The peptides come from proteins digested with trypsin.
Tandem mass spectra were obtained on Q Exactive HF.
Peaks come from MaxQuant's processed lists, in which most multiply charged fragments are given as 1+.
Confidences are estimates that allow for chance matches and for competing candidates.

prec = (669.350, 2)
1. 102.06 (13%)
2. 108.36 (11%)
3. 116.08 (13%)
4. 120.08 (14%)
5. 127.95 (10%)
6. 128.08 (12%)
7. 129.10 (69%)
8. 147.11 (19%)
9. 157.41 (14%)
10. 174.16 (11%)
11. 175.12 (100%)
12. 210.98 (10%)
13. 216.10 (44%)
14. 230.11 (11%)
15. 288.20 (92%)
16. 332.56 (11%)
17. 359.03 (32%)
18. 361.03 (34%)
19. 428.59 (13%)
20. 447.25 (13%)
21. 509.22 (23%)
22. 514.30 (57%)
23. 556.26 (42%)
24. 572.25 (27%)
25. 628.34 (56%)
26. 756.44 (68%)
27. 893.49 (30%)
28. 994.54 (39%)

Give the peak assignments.
- 175.12: y1
- 288.20: y2
- 514.30: y4
- 628.34: y5
- 756.44: y6
- 893.49: y7
- 447.25: y7^2+
- 994.54: y8
- 216.10: b2
- 230.11: internal QT
- 102.06: immonium E

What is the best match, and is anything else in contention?
SQQTHKNPELR
Estimated confidence: near certain
Other contenders: none in contention